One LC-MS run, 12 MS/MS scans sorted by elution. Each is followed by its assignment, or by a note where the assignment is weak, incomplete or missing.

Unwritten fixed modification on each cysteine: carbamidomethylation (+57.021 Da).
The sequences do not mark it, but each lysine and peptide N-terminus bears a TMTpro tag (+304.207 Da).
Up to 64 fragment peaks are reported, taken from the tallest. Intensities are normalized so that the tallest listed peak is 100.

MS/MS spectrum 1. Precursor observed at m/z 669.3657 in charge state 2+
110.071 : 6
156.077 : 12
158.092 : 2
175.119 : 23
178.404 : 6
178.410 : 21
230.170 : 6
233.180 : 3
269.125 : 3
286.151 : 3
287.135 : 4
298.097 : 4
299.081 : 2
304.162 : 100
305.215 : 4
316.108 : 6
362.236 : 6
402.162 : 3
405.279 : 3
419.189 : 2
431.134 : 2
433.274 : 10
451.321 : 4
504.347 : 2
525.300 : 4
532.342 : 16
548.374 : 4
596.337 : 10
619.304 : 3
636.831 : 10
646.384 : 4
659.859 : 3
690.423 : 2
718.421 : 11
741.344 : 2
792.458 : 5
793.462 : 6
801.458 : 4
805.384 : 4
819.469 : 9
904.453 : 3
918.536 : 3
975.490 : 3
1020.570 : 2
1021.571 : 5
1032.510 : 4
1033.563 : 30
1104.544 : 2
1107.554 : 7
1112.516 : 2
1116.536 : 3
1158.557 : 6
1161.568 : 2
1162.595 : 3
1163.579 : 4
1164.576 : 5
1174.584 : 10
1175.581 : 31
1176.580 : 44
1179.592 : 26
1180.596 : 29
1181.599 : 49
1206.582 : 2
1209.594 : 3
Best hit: GAVWTVDER as its M+1 isotope (firm, 99%)
Backbone bonds with an ion: 8 of 8
Protein match: Forkhead box protein P4 (FOXP4, Q8IVH2)
Precursor neutral mass: 1336.717 Da (M+1 peak)
Labelled peaks:
175.119 y1
304.162 y2
419.189 y3
619.304 y5
805.384 y6
904.453 y7
975.490 y8
362.236 b1
433.274 b2
532.342 b3
718.421 b4
819.469 b5
918.536 b6
1033.563 b7
158.092 y1-NH3
286.151 y2-H2O
287.135 y2-NH3
402.162 y3-NH3
801.458 b5-H2O
405.279 a2
504.347 a3
690.423 a4
659.859 parent-H2O++
305.215 tag ion

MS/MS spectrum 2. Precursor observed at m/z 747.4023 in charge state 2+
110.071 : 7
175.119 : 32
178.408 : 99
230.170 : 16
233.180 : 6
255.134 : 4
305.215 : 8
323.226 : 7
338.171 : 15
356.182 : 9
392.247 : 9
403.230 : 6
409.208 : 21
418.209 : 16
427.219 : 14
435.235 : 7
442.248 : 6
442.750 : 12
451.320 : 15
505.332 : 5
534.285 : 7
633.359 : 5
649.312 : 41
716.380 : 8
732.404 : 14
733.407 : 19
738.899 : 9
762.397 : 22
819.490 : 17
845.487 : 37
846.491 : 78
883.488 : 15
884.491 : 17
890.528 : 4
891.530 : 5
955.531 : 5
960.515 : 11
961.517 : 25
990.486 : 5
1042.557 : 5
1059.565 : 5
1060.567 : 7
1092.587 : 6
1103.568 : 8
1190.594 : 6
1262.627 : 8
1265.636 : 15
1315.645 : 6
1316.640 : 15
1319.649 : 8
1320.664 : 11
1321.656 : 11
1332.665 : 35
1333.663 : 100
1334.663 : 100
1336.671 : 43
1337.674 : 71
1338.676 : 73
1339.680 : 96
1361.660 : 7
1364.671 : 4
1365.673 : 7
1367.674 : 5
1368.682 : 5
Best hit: GGDDIPLSPYR (firm, 99%)
Precursor error: +3.6 ppm
Backbone bonds with an ion: 5 of 10
Protein match: Filamin-B (FLNB, O75369)
Precursor neutral mass: 1492.790 Da
Labelled peaks:
175.119 y1
435.235 y3
732.404 y6
845.487 y7
960.515 y8
534.285 b3
649.312 b4
762.397 b5
1059.565 b8
418.209 y3-NH3
305.215 tag ion

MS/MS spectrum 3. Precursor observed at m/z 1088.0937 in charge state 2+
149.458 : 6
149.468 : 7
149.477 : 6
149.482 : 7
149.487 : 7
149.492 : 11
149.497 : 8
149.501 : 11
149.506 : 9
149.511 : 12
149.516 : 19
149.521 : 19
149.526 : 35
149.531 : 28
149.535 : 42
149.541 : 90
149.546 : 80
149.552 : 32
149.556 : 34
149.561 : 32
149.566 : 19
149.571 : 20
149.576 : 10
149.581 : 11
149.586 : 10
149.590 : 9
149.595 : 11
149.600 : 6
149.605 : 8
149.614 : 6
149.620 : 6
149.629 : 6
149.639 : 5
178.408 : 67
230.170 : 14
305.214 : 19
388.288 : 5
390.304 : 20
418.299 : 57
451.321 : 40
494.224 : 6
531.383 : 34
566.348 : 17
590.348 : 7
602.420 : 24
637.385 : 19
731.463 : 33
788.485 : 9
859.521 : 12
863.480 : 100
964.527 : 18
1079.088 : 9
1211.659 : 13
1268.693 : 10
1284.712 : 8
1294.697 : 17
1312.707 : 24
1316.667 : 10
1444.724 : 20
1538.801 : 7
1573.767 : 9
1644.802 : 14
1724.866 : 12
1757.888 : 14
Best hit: IIAEGAN(-nh3)GPTTPEADK (fair, 70%) or something unlisted (speculative, 30%)
Precursor neutral mass: 2174.173 Da
Labelled peaks:
451.321 y1
566.348 y2
637.385 y3
863.480 y5
964.527 y6
1316.667 y10
1444.724 y12
1573.767 y13
1644.802 y14
1757.888 y15
418.299 b1
531.383 b2
602.420 b3
731.463 b4
788.485 b5
859.521 b6
1211.659 b10
1312.707 b11
1538.801 b13
1724.866 b15
1294.697 b11-H2O
390.304 a1
1284.712 a11
1079.088 parent-H2O++
305.214 tag ion

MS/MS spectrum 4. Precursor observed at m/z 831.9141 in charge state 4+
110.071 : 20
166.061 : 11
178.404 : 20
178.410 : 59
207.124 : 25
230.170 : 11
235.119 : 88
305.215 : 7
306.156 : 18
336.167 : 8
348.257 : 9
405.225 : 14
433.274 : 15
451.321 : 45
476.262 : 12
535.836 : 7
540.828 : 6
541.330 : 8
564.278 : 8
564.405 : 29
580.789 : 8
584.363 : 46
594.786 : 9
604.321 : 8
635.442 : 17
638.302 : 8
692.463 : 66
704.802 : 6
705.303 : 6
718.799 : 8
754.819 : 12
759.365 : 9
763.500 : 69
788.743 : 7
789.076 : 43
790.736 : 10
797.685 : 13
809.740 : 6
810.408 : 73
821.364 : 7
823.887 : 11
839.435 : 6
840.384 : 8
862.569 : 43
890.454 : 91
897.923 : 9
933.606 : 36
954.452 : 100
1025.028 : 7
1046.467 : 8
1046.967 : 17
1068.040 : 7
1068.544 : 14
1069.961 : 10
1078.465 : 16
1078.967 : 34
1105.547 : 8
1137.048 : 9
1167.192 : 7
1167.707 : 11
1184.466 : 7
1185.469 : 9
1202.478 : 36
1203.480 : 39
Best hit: QTM(ox)ASDPHSLEEFCSDPHAVAGALK as its M+2 isotope (firm, 99%)
Backbone bonds with an ion: 15 of 24
Precursor neutral mass: 3323.627 Da (M+2 peak)
Labelled peaks:
451.321 y1
564.405 y2
635.442 y3
692.463 y4
763.500 y5
862.569 y6
933.606 y7
535.836 y8++
1167.707 y9
584.363 y9++
1068.040 y17++
433.274 b1
954.452 b6
594.786 b8++
638.302 b9++
759.365 b11++
823.887 b12++
1078.465 b16++
890.454 b6-CH4SO
1069.961 b16-NH3++
207.124 int PH-CO
235.119 int PH
306.156 int PHA
405.225 int PHAV
476.262 int PHAVA
564.278 int PHSLE
110.071 imm. H
305.215 tag ion
1068.544 y17++ M+1
1078.967 b16++ M+1

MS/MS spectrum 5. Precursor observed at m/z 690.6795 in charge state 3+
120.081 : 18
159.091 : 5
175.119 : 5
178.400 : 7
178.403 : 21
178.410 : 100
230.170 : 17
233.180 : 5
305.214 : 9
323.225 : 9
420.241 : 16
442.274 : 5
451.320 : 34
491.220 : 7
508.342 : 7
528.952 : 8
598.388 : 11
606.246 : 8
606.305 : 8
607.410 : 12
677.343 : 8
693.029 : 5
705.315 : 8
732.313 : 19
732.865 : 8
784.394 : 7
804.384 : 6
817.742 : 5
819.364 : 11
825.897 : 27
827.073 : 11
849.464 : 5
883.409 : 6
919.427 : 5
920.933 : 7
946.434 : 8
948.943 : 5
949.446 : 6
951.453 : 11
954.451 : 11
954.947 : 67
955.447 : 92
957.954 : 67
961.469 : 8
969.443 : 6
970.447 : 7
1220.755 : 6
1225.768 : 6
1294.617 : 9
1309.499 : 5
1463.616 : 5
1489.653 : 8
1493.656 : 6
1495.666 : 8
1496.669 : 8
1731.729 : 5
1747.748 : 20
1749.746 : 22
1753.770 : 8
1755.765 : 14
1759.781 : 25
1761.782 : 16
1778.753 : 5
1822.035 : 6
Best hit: DGEAVWFGCDVGK and a sodium ion in place of a proton (+21.982 Da), position not fixed by the fragments (good, 90%)
Protein match: Bleomycin hydrolase (BLMH, Q13867)
Precursor neutral mass: 2069.017 Da
Labelled peaks:
451.320 y1
508.342 y2
607.410 y3
961.469 y6
1294.617 y8
732.865 y10++
825.897 y12++
420.241 b1
606.305 b3
677.343 b4
1463.616 b10
120.081 imm. F
159.091 imm. W
305.214 tag ion

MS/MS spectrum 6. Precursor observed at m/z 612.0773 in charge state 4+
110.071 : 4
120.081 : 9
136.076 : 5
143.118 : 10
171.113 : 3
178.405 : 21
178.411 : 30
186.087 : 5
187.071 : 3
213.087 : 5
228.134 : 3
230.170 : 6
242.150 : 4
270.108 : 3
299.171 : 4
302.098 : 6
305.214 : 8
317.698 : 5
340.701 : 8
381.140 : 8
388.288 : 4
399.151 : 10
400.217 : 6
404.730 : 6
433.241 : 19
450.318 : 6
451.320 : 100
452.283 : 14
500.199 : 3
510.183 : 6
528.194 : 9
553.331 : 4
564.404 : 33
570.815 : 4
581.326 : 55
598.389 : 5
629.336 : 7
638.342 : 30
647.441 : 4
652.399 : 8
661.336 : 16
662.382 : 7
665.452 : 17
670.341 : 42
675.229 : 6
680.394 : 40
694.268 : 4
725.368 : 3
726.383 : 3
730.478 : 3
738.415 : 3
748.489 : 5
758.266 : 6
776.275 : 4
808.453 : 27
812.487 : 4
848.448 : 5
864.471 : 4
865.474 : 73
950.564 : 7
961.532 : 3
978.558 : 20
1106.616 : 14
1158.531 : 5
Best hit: FEVQGLQPN(deam)GEEM(ox)TLK (good, 90%)
Precursor error: +1.9 ppm
Backbone bonds with an ion: 11 of 15
Protein match: Ubiquitin-like modifier-activating enzyme 1 (UBA1, P22314)
Precursor neutral mass: 2444.280 Da
Labelled peaks:
451.320 y1
564.404 y2
665.452 y3
812.487 y4
670.341 y9++
452.283 b1
581.326 b2
680.394 b3
808.453 b4
865.474 b5
978.558 b6
1106.616 b7
647.441 y3-H2O
748.489 y4-CH4SO
638.342 y9-CH4SO++
661.336 y9-H2O++
725.368 y10-H2O++
662.382 b3-H2O
848.448 b5-NH3
961.532 b6-NH3
553.331 a2
652.399 a3
950.564 a6
143.118 int GL-CO
171.113 int GL
186.087 int QG
187.071 int GE
213.087 int PN(deam)
228.134 int VQ
242.150 int LQ
270.108 int PN(deam)G
299.171 int QGL
302.098 int N(deam)GE
399.151 int PN(deam)GE
528.194 int PN(deam)GEE
675.229 int PN(deam)GEEM(ox)
120.081 imm. F
305.214 tag ion

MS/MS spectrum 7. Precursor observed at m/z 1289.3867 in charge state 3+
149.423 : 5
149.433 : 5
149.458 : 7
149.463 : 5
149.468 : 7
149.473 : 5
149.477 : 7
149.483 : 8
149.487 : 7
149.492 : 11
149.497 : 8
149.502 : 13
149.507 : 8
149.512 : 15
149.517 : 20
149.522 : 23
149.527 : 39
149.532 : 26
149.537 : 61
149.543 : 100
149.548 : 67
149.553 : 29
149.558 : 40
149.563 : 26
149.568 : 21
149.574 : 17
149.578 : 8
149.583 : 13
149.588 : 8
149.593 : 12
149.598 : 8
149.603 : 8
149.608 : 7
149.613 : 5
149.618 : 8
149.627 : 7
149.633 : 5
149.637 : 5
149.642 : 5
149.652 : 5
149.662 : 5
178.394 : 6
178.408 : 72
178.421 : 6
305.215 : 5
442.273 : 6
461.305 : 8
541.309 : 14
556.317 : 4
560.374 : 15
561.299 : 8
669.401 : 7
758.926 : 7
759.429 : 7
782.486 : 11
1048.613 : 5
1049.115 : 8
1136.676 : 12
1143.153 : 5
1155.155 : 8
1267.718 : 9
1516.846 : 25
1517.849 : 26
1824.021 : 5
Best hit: HNLITEM(ox)VALNPDFKPPADYKPPATR as its M+2 isotope (good, 90%)
Backbone bonds with an ion: 8 of 25
Protein match: Splicing factor 1 (SF1, Q15637)
Precursor neutral mass: 3865.138 Da (M+2 peak)
Labelled peaks:
541.309 y5
1136.676 y7
1516.846 y11
758.926 y11++
1048.613 y13++
442.273 b1
556.317 b2
669.401 b3
782.486 b4
305.215 tag ion
759.429 y11++ M+1
1049.115 y13++ M+1
1517.849 y11 M+1

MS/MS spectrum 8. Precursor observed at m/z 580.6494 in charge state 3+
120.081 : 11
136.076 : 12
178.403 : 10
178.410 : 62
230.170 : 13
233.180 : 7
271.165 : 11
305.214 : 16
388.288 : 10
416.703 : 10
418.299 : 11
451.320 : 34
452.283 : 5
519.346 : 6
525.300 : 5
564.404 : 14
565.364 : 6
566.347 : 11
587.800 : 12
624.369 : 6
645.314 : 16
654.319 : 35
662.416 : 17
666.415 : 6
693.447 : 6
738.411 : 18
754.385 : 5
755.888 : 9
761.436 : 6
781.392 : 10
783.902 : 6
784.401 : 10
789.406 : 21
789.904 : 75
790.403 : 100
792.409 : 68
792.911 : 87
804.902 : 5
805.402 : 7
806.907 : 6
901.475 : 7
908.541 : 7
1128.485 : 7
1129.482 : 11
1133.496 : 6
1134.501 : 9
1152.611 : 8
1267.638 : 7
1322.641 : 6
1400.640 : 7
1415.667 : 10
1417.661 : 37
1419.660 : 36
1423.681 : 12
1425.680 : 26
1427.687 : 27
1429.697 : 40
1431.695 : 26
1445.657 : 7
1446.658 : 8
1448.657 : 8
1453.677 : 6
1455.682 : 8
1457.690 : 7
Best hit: LTFLEEDDK with a sodium ion in place of a proton (+21.982 Da); the site is not settled (tentative, 40%) or something unlisted (tentative, 60%)
Precursor neutral mass: 1738.926 Da
Labelled peaks:
451.320 y1
566.347 y2
416.703 y4++
1322.641 y8
418.299 b1
519.346 b2
666.415 b3
908.541 b5
120.081 imm. F
305.214 tag ion

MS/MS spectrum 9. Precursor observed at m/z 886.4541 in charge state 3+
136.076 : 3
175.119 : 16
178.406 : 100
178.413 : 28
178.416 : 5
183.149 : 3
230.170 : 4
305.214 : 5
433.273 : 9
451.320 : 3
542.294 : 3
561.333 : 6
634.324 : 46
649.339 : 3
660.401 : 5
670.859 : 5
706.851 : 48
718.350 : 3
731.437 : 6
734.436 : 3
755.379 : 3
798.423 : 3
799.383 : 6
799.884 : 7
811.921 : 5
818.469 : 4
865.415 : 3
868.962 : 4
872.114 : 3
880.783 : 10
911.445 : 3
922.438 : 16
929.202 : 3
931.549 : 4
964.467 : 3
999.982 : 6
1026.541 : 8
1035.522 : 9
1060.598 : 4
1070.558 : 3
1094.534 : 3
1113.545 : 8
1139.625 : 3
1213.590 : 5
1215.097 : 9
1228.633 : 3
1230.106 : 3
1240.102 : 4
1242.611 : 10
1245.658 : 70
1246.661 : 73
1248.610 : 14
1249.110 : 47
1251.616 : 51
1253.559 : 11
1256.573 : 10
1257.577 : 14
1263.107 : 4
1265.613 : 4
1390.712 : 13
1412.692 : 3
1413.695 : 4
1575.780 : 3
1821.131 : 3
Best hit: QQVASLETNDPILGFQATNER plus a sodium ion in place of a proton (+21.982 Da), site not determined (good, 90%)
Protein match: NudC domain-containing protein 1 (NUDCD1, Q96RS6)
Precursor neutral mass: 2656.340 Da
Labelled peaks:
175.119 y1
718.350 y6
865.415 y7
922.438 y8
1035.522 y9
1245.658 y11
1575.780 y14
433.273 b1
561.333 b2
660.401 b3
731.437 b4
818.469 b5
931.549 b6
1412.692 b10
1228.633 y11-NH3
911.445 y16-H2O++
880.783 parent-NH3+++
305.214 tag ion
1246.661 y11 M+1
1413.695 b10 M+1

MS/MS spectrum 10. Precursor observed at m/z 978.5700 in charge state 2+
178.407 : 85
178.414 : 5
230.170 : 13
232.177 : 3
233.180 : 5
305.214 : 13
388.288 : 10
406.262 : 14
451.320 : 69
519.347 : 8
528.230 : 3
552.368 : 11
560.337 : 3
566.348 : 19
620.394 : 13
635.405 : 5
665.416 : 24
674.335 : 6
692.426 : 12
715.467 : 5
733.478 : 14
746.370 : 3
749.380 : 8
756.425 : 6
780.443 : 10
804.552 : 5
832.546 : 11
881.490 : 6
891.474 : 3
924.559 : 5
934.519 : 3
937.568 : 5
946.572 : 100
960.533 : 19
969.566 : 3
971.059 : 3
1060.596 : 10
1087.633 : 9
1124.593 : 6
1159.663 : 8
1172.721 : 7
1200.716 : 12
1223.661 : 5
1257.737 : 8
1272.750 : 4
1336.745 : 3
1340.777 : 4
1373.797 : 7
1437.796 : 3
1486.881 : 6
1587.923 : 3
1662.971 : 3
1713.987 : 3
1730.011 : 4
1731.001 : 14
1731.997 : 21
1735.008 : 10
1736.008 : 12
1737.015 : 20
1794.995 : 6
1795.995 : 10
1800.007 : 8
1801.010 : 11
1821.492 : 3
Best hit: TLTIVDT(-h2o)GIGM(ox)TK (speculative, 30%) or TLTIVD(-h2o)TGIGM(ox)TK (speculative, 30%) or TLTLVD(-h2o)TGIGM(ox)TK (speculative, 30%)
Precursor neutral mass: 1955.125 Da
Labelled peaks under the best match:
451.320 y1
552.368 y2
756.425 y4
1124.593 y8
1223.661 y9
1336.745 y10
1437.796 y11
406.262 b1
519.347 b2
620.394 b3
733.478 b4
832.546 b5
1087.633 b8
1200.716 b9
1257.737 b10
635.405 y3-CH4SO
692.426 y4-CH4SO
1060.596 y8-CH4SO
1159.663 y9-CH4SO
1272.750 y10-CH4SO
1373.797 y11-CH4SO
1486.881 y12-CH4SO
715.467 b4-H2O
1340.777 b11-CH4SO
804.552 a5
1172.721 a9
946.572 parent-CH4SO++
969.566 parent-H2O++
305.214 tag ion

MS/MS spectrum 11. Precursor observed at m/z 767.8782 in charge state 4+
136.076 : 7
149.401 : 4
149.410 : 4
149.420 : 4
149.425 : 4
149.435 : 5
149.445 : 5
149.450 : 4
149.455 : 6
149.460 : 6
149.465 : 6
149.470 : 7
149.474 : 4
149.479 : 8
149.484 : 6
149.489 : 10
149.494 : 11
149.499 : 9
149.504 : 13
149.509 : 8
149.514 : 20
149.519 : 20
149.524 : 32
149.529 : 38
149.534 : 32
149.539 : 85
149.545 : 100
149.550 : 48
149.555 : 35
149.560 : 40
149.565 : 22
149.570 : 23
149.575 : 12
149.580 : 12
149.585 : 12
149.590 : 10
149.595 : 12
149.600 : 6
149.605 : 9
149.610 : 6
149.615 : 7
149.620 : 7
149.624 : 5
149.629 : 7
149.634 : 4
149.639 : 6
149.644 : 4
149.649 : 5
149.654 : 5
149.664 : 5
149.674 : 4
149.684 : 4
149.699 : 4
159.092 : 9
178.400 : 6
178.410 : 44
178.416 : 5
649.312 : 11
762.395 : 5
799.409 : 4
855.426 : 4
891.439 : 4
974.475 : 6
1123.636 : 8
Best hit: DDNLETYWQSDGSQPHLVNIQFR as its M+2 isotope (speculative, 30%) or something unlisted (fair, 70%)
Precursor neutral mass: 3067.484 Da (M+2 peak)
Labelled peaks:
1123.636 y9
799.409 y14++
649.312 b3
762.395 b4
891.439 b5
974.475 b6-H2O
136.076 imm. Y
159.092 imm. W

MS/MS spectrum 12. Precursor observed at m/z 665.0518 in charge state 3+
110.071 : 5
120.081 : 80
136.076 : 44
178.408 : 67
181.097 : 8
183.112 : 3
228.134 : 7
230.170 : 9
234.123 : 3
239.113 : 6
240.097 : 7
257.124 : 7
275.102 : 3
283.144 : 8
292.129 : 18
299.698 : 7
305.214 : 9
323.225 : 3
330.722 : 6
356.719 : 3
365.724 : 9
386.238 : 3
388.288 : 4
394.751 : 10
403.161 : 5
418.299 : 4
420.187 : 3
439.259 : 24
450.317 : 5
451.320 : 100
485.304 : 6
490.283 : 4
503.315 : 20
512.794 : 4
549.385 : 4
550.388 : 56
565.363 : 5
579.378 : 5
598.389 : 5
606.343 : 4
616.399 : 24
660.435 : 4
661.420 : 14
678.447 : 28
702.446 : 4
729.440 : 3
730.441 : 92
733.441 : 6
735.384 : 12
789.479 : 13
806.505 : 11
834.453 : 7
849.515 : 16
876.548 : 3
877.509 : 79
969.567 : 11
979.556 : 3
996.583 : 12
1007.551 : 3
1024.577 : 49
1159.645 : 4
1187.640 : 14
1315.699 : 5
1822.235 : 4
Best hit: PTLNFFYQQVK (firm, 99%)
Precursor error: +0.3 ppm
Backbone bonds with an ion: 9 of 10
Protein match: Focal adhesion kinase 1 (PTK2, Q05397)
Precursor neutral mass: 1992.134 Da
Labelled peaks:
451.320 y1
550.388 y2
678.447 y3
806.505 y4
969.567 y5
503.315 b2
616.399 b3
730.441 b4
877.509 b5
1024.577 b6
1187.640 b7
1315.699 b8
660.435 y3-H2O
661.420 y3-NH3
789.479 y4-NH3
485.304 b2-H2O
598.389 b3-H2O
1007.551 b6-NH3
702.446 a4
849.515 a5
996.583 a6
1159.645 a7
228.134 int LN
257.124 int QQ
292.129 int YQ
420.187 int YQQ
120.081 imm. F
136.076 imm. Y
305.214 tag ion

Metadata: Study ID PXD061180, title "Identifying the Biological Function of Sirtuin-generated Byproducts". The origin of the sample is Homo sapiens. Experimental condition: strain: HCT116; material: cell lysate; extract: soluble fraction after 48-58 °C heat gradient; multiplexed treatments: water control, O-acetyl-ADP-ribose, ADP-ribose, nicotinamide, NAD, AMP (1 mM each). Protein cleavage by trypsin. Spectra were recorded on Orbitrap Fusion Lumos using HCD fragmentation.